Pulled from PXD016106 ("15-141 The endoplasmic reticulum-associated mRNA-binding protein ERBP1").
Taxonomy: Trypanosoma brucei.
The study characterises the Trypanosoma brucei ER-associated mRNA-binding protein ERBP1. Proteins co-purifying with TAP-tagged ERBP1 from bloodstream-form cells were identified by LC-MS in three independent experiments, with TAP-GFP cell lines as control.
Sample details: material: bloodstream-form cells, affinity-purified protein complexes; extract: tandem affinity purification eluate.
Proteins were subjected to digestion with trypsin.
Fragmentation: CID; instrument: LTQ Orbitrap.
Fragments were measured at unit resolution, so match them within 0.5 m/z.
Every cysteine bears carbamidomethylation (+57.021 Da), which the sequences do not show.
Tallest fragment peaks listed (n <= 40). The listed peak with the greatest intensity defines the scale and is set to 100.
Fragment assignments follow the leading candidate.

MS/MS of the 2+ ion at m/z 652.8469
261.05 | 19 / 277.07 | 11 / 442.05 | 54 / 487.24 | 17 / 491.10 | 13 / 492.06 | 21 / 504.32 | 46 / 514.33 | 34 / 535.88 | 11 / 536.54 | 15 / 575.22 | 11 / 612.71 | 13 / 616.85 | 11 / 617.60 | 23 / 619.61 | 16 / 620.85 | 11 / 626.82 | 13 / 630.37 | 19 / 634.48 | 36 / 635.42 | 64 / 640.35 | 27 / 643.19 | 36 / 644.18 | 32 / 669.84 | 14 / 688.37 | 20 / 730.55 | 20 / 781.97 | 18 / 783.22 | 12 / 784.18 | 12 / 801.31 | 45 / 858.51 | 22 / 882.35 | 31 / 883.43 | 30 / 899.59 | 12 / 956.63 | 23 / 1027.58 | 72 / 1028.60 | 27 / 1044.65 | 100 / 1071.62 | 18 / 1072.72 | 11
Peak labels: y9 = 1044.65 | b9-NH3 or y9-NH3 = 1027.58 | y4 = 504.32 | b7 = 801.31 | y5 = 617.60 | y7 = 858.51 | b6 = 688.37 | y6 = 730.55 | y2 or b2 = 261.05 | y4-NH3 = 487.24 | b5 = 575.22
What it could be: {"FIGEQLLNENK": 0.99}
Monoisotopic mass: 1303.6772 Da | Error: +1.6 ppm | Intensity explained: 38% | Bond coverage: 5 of 10 | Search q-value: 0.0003 | Protein match: Fatty acyl-CoA reductase (Tb08.30K1.500, Q57TU9) | Taxon: Trypanosoma brucei | Observed mass: 1303.679 Da | Order not fixed by the main ion series: F1-I2, G3-E4, N8-K11